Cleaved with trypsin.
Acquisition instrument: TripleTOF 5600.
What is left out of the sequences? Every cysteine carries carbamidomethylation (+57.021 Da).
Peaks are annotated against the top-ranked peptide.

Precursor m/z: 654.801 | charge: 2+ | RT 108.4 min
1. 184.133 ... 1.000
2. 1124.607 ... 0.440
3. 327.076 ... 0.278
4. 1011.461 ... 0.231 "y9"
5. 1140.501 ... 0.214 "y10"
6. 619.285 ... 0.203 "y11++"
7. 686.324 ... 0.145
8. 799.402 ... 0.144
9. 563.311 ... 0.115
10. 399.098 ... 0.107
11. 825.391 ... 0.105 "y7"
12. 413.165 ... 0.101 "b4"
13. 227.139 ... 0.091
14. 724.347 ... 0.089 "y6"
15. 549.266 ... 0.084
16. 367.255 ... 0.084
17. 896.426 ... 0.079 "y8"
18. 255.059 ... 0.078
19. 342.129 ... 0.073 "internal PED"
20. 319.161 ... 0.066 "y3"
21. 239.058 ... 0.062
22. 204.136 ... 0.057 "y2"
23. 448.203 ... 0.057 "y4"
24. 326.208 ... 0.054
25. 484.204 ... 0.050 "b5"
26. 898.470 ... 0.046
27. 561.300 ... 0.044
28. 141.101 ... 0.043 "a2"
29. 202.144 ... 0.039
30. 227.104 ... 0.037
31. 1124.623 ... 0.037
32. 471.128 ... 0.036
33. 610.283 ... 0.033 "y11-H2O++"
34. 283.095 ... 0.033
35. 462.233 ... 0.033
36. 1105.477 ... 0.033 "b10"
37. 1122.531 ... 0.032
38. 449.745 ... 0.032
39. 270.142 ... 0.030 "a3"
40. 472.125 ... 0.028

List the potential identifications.
APEDATYLEDGK, 99%

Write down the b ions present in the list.
b4, b5 and b10.